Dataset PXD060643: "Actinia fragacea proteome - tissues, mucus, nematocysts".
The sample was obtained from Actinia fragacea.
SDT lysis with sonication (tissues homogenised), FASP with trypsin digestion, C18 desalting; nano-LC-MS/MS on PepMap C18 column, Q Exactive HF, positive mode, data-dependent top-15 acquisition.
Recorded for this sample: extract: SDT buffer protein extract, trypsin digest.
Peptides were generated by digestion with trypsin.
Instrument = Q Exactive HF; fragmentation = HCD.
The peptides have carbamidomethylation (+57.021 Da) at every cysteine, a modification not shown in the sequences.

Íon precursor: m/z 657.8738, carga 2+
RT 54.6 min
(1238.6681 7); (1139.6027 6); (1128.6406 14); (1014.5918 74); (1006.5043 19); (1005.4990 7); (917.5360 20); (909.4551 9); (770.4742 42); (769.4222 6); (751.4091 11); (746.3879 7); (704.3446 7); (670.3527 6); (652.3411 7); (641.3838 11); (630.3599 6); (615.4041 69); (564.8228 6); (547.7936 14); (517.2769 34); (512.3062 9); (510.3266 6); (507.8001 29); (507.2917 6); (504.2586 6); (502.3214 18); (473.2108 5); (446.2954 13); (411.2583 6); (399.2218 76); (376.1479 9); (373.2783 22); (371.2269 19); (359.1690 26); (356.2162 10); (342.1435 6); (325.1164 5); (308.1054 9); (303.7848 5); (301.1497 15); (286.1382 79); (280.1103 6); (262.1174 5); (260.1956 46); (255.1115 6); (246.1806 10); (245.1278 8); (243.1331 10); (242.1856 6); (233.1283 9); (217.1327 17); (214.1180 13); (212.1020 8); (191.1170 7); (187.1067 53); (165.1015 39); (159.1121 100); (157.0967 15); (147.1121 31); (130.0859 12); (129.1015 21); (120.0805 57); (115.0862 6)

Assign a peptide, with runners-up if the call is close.
1. SVNPFNPITVVK [very high]

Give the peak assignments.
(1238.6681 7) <?>; (1139.6027 6) <?>; (1128.6406 14) <y10>; (1014.5918 74) <y9>; (1006.5043 19) <?>; (1005.4990 7) <?>; (917.5360 20) <y8>; (909.4551 9) <?>; (770.4742 42) <y7>; (769.4222 6) <?>; (751.4091 11) <?>; (746.3879 7) <?>; (704.3446 7) <?>; (670.3527 6) <PFNPIT internal>; (652.3411 7) <?>; (641.3838 11) <?>; (630.3599 6) <?>; (615.4041 69) <?>; (564.8228 6) <y10^2>; (547.7936 14) <?>; (517.2769 34) <?>; (512.3062 9) <?>; (510.3266 6) <PITVV internal>; (507.8001 29) <y9^2>; (507.2917 6) <?>; (504.2586 6) <?>; (502.3214 18) <?>; (473.2108 5) <NPFN internal>; (446.2954 13) <y4>; (411.2583 6) <PITV internal>; (399.2218 76) <?>; (376.1479 9) <?>; (373.2783 22) <?>; (371.2269 19) <?>; (359.1690 26) <NPF internal>; (356.2162 10) <?>; (342.1435 6) <?>; (325.1164 5) <?>; (308.1054 9) <?>; (303.7848 5) <?>; (301.1497 15) <b3>; (286.1382 79) <?>; (280.1103 6) <?>; (262.1174 5) <?>; (260.1956 46) <?>; (255.1115 6) <?>; (246.1806 10) <y2>; (245.1278 8) <?>; (243.1331 10) <?>; (242.1856 6) <?>; (233.1283 9) <?>; (217.1327 17) <?>; (214.1180 13) <?>; (212.1020 8) <?>; (191.1170 7) <?>; (187.1067 53) <b2>; (165.1015 39) <?>; (159.1121 100) <a2>; (157.0967 15) <?>; (147.1121 31) <y1>; (130.0859 12) <y1-17>; (129.1015 21) <y1-18>; (120.0805 57) <immonium F>; (115.0862 6) <?>

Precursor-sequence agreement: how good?
Compared with the calculated m/z (657.8744), the error amounts to -1.0 ppm.

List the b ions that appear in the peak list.
b2 and b3.

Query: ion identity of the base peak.
Peak at m/z 159.1121, assigned a2: the first 2 residues (SV), charge 1+, minus CO.

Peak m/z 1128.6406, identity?
The ion observed at m/z 1128.6406 is y10. It represents the last 10 residues (NPFNPITVVK), charge 1+.